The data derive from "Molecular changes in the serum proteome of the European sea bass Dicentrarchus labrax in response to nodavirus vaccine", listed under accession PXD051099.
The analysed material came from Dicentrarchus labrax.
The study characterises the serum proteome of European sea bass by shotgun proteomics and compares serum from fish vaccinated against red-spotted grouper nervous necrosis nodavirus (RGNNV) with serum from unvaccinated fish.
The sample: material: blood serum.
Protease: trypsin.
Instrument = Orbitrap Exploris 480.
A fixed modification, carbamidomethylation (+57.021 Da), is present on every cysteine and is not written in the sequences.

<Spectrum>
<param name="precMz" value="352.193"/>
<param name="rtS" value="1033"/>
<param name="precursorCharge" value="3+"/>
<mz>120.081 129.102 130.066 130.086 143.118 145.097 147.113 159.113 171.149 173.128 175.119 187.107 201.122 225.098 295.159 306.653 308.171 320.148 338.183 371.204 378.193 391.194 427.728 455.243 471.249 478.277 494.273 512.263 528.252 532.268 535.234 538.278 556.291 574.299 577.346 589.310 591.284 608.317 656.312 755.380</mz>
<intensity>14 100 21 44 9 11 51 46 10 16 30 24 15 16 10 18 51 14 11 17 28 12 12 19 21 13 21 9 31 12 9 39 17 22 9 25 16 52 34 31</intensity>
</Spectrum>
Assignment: ISVVQHSER
P(correct): 0.99
Mods: none; Measured neutral mass: 1053.557 Da; Order not fixed by the main ion series: S7-E8
Assignments:
175.119	y1
391.194	y3
528.252	y4
656.312	y5
755.380	y6
378.193	y6^2+
427.728	y7^2+
471.249	y8^2+
201.122	b2
320.148	y5-NH3^2+
173.128	a2